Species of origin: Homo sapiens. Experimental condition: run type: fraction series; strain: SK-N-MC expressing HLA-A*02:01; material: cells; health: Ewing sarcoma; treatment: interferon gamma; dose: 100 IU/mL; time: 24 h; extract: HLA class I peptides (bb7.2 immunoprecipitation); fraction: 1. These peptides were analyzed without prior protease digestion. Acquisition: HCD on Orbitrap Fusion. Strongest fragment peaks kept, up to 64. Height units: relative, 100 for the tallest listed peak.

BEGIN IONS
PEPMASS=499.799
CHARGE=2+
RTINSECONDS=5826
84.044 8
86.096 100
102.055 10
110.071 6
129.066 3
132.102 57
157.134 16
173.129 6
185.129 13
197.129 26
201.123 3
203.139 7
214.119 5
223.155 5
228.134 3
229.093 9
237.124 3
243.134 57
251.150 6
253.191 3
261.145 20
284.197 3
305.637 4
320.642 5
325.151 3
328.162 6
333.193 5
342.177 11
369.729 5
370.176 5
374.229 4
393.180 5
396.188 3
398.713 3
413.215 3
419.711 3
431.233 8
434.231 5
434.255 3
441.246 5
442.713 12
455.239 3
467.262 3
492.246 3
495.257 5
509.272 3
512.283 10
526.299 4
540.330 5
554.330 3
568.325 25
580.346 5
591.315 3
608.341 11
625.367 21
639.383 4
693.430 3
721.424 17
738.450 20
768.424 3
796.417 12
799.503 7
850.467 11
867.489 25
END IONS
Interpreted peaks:
y1 +I: 132.102
y2 +E: 261.145
y3 +I: 374.229
b2 +AL: 185.129
b3 +V: 284.197
b5 +NN: 512.283
b6 +L: 625.367
b7 +I: 738.450
b8 +E: 867.489
y2-H2O: 243.134
b5-NH3: 495.257
b6-NH3: 608.341
b7-NH3: 721.424
b8-NH3: 850.467
a2: 157.134
int(VN): 214.119
int(NL): 228.134
int(NN): 229.093
int(VNN): 328.162
int(NNL): 342.177
int(LVNN): 441.246
Imm-E-H2O: 84.044
Imm-L/I: 86.096
Imm-E: 102.055
Candidates, best first:
1. ALVNNLIEI (prob. 80%)
2. ALVNNILEI (prob. 15%)
Precursor neutral mass: 997.583 Da